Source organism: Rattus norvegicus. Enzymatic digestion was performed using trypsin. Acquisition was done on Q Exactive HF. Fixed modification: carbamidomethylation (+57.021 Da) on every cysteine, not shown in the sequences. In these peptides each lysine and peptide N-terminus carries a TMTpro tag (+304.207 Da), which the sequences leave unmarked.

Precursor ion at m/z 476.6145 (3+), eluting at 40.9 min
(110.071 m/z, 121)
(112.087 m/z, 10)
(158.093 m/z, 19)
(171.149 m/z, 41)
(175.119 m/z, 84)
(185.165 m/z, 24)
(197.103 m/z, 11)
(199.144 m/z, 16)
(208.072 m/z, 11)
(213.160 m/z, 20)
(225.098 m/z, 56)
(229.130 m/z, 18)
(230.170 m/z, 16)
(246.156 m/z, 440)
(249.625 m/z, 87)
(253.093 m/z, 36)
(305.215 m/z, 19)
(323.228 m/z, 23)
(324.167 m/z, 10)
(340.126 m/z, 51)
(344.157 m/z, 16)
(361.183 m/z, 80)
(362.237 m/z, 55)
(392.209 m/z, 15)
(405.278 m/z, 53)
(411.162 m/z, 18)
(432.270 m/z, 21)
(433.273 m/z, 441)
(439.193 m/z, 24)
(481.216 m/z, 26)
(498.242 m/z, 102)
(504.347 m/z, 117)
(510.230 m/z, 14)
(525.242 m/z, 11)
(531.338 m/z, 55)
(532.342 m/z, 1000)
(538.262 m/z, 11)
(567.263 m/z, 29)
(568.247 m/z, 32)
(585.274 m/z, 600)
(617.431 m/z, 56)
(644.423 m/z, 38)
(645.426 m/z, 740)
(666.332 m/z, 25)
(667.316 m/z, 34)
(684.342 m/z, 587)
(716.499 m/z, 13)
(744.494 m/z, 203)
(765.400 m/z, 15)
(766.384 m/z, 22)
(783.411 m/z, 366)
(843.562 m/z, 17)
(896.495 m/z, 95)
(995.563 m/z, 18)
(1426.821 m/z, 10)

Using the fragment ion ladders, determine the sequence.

The precursor appears at m/z 476.6145 with charge 3+; its neutral mass is 1426.822 Da.

Reading the y ions from the C-terminus, with water plus a proton (19.018) as the start:
y1 175.119: +156.101 = R
y2 246.156: +71.037 = A
y3 361.183: +115.027 = D
y4 498.242: +137.059 = H
y5 585.274: +87.032 = S
y6 684.342: +99.068 = V
y7 783.411: +99.069 = V
y8 896.495: +113.084 = L/I
y9 995.563: +99.068 = V
MH+ - last y ion: 432.27 = a gap that fits Q, or A + G, after taking off the terminal +304.21 (order open)

We read the b series from the N-terminus, starting from a proton (1.007):
b1 362.237: +361.230 = G with the terminal +304.21
b2 433.273: +71.036 = A
b3 532.342: +99.069 = V
b4 645.426: +113.084 = L/I
b5 744.494: +99.068 = V
b6 843.562: +99.068 = V

The matched sequence, GAVIVVSHDAR, has a theoretical mass of 1426.822 Da. Caveat: nothing in these steps tells L from I.

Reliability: near certain, 99%
Matched peaks:
y1: 175.119
y2: 246.156
y3: 361.183
y4: 498.242
y4++: 249.625
y5: 585.274
y6: 684.342
y7: 783.411
y7++: 392.209
y8: 896.495
y9: 995.563
b1: 362.237
b2: 433.273
b3: 532.342
b4: 645.426
b5: 744.494
b6: 843.562
y1-NH3: 158.093
y2-NH3: 229.130
y3-NH3: 344.157
y4-NH3: 481.216
y5-H2O: 567.263
y5-NH3: 568.247
y6-H2O: 666.332
y6-NH3: 667.316
y7-H2O: 765.400
y7-NH3: 766.384
a2: 405.278
a3: 504.347
a4: 617.431
a5: 716.499
int. VV-CO: 171.149
int. VI-CO: 185.165
int. SH-CO: 197.103
int. VV: 199.144
int. VI: 213.160
int. SH: 225.098
int. HD: 253.093
int. VSH: 324.167
int. SHD: 340.126
int. SHDA: 411.162
int. VSHD: 439.193
imm(H): 110.071
imm(R-NH3): 112.087
whole tag: 305.215